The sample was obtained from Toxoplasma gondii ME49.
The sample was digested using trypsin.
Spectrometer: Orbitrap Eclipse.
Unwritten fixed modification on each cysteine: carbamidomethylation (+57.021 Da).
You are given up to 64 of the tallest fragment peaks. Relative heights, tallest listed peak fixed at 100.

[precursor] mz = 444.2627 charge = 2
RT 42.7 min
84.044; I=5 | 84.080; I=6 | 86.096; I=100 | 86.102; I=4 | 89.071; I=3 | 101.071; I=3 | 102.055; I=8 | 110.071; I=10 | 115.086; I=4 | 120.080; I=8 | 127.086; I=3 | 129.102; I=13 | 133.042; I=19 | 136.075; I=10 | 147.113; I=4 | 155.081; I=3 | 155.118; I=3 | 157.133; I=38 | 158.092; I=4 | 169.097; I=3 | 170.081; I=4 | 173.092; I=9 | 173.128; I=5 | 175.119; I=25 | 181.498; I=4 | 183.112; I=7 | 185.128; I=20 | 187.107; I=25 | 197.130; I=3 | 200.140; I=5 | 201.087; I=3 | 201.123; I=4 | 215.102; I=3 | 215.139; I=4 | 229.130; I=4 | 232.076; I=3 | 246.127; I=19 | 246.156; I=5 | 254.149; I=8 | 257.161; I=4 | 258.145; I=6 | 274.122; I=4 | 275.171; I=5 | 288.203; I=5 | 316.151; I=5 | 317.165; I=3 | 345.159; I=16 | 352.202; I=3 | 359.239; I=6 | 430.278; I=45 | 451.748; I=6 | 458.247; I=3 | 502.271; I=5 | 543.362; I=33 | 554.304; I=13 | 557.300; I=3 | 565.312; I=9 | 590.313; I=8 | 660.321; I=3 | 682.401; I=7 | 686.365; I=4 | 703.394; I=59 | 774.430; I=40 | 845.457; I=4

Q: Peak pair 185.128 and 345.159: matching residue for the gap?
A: Delta = 160.031; match: cysteine (C) with carbamidomethylation (residue mass 160.031).

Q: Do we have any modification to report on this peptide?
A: Nope.

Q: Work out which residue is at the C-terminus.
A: Arginine, symbol R.

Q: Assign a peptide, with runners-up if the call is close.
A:
#1 LACIALAR 99%

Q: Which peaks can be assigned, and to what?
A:
m/z 86.096: imm(L/I)
m/z 133.042: imm(C(cam))
m/z 157.133: a2
m/z 158.092: y1-NH3
m/z 175.119: y1
m/z 185.128: b2
m/z 229.130: y2-NH3
m/z 232.076: internal AC
m/z 246.127: internal CI-CO
m/z 246.156: y2
m/z 274.122: internal CI
m/z 317.165: a3
m/z 345.159: b3
m/z 352.202: y6++
m/z 359.239: y3
m/z 430.278: y4
m/z 458.247: b4
m/z 543.362: y5
m/z 686.365: y6-NH3
m/z 703.394: y6
m/z 774.430: y7

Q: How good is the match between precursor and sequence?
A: Computed m/z 444.2602, giving +5.6 ppm error.

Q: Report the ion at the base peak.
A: Peak at m/z 86.096, assigned imm(L/I): the immonium ion of leucine or isoleucine.

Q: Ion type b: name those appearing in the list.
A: b2, b3 and b4.

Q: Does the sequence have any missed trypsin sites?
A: It has none.